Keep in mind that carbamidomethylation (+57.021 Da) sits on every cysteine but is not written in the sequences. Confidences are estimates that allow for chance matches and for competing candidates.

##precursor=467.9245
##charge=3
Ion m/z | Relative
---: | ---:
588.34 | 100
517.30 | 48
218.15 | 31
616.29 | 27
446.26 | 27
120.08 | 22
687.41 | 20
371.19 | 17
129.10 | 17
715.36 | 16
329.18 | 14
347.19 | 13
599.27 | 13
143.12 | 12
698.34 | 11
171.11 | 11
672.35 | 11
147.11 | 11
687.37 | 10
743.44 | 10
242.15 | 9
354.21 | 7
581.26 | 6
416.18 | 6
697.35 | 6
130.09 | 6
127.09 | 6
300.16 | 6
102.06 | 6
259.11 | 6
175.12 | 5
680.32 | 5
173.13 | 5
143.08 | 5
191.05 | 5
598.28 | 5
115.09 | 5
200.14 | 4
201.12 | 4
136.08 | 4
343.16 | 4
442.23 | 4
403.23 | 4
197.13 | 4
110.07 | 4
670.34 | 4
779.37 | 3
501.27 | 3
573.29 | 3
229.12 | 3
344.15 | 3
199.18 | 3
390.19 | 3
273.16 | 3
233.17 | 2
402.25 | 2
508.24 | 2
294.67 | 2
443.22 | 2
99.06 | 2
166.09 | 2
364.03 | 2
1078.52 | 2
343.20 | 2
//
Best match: VTK[+43.0058]EDVVAAVEAK (75%); [+43.0058]-VTKEDVVAAVEAK (15%)
Protein's organism: Pseudomonas aeruginosa
Neutral mass: 1400.752 Da
What each peak is for the leading candidate: Imm-E 102.06 | internal-AA-CO 115.09 | y1-H2O 129.10 | y1-NH3 130.09 | internal-AA 143.08 | internal-VA-CO 143.12 | y1 147.11 | internal-VA 171.11 | a2 173.13 | y2-H2O 200.14 | b2 201.12 | y2 218.15 | internal-VE 229.12 | internal-VAA 242.15 | internal-TK[+43.0058] 273.16 | y6++ 294.67 | internal-AVE 300.16 | y3-H2O 329.18 | internal-EDV 344.15 | y3 347.19 | b3-H2O 354.21 | internal-AAVE 371.19 | internal-K[+43.0058]ED 416.18 | internal-EDVV 443.22 | y4 446.26 | b4 501.27 | y5 517.30 | y6 588.34 | b5-H2O 598.28 | b5-NH3 599.27 | b5 616.29 | a6 687.37 | y7 687.41 | b6-H2O 697.35 | b6-NH3 698.34 | b6 715.36

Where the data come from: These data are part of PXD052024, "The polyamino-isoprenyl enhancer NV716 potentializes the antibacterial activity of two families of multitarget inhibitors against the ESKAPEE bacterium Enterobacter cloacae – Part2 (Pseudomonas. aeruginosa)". Sample organism: Pseudomonas aeruginosa BWHPSA046. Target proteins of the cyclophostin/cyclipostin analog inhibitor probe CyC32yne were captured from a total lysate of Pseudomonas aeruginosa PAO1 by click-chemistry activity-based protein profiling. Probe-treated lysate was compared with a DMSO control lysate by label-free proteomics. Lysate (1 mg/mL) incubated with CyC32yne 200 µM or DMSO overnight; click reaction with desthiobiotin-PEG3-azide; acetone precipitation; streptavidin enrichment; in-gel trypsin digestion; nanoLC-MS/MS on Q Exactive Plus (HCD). Recorded for this sample: strain: PAO1; material: total cell lysate; extract: streptavidin enrichment of desthiobiotin-clicked proteins. Proteins were digested with trypsin. MS instrument: Q Exactive Plus. Processing: isotope clusters collapsed and converted to charge 1; other peaks left as measured.